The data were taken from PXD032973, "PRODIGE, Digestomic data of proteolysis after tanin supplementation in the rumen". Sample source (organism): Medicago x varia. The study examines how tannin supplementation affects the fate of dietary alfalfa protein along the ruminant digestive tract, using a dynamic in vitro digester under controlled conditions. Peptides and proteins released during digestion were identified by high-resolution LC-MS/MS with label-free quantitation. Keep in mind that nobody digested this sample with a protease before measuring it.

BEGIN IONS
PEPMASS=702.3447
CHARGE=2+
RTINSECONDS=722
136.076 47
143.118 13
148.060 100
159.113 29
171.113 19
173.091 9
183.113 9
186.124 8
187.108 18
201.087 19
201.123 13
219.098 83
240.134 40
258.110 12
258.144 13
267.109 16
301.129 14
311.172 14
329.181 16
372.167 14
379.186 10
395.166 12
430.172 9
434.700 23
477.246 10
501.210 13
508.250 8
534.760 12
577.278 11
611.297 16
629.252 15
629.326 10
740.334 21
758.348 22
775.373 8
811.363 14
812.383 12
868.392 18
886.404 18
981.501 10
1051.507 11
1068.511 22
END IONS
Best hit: EKAYHEQLSVAE
Match confidence: 99%
Mods: none; Formula: C61H94N16O22; Calculated mass: 1402.6729 Da; Share of listed intensity explained: 85%; Backbone bonds with an ion: 7 of 11; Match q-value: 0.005; Residues the ladder does not order: E1-K2, Y4-H5, L8-V10
Explained peaks: 136.076 -> Y immonium, 143.118 -> internal VA-28, 148.060 -> y1, 159.113 -> internal SV-28, 171.113 -> internal VA, 183.113 -> internal LS-18, 187.108 -> internal SV, 201.087 -> y2-18, 201.123 -> internal LS, 219.098 -> y2, 240.134 -> b2-18, 258.110 -> internal EQ, 258.144 -> b2, 267.109 -> internal HE, 301.129 -> internal YH, 311.172 -> b3-18, 329.181 -> b3, 372.167 -> internal AYH, 395.166 -> internal HEQ, 430.172 -> internal YHE, 434.700 -> b7-18^2+, 501.210 -> internal AYHE, 508.250 -> internal HEQL, 534.760 -> b9-18^2+, 611.297 -> b5-18, 740.334 -> b6-18, 758.348 -> b6, 775.373 -> y7, 868.392 -> b7-18, 886.404 -> b7, 1068.511 -> b9-18